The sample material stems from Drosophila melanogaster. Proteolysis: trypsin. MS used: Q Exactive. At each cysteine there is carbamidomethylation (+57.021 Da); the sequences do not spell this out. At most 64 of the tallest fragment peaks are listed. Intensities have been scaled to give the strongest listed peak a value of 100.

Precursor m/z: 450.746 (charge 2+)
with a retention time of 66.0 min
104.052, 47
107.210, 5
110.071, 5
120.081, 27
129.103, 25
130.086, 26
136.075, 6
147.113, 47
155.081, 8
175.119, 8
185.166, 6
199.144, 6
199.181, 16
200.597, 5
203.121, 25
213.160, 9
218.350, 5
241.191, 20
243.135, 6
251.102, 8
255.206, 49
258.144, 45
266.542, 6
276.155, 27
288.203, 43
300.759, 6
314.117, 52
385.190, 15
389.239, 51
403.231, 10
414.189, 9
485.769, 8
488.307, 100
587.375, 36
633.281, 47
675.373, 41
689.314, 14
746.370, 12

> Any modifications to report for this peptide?
Yes, modified as follows: cyclisation to pyroglutamate on the N-terminus.

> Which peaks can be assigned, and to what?
y1 147.113, y2 276.155, y3 389.239, y4 488.307, y5 587.375, b3 314.117, y1-H2O 129.103, y1-NH3 130.086, y2-H2O 258.144, a2 155.081, int(VL-CO) 185.166, int(VV) 199.144, int(VL) 213.160, int(LE) 243.135, Imm-M 104.052

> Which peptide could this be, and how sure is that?
[-17.0265]-QAMVVLEK
Assignment confidence: 99%
Also possible: none found